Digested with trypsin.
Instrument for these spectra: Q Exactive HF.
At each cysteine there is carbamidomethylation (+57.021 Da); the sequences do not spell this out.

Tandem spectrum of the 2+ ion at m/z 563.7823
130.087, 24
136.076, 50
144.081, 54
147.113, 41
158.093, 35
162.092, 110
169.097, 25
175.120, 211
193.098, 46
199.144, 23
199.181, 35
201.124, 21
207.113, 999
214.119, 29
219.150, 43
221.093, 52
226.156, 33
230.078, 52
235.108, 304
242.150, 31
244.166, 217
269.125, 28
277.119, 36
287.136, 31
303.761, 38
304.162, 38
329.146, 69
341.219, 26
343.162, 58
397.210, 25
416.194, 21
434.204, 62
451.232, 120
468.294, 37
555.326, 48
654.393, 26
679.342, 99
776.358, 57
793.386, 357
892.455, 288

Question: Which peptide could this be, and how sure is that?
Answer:
* SFVNDIFER (99%)

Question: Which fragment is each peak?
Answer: 175.120 is y1; 304.162 is y2; 451.232 is y3; 679.342 is y5; 793.386 is y6; 892.455 is y7; 235.108 is b2; 158.093 is y1-NH3; 287.136 is y2-NH3; 434.204 is y3-NH3; 776.358 is y6-NH3; 207.113 is a2; 214.119 is int. VN; 230.078 is int. ND; 277.119 is int. FE; 329.146 is int. VND; 343.162 is int. NDI

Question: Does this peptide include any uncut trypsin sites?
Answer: Missed cleavages: none.

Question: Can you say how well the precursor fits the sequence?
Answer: Taking 563.7800 as the calculated m/z, the error equals +4.1 ppm.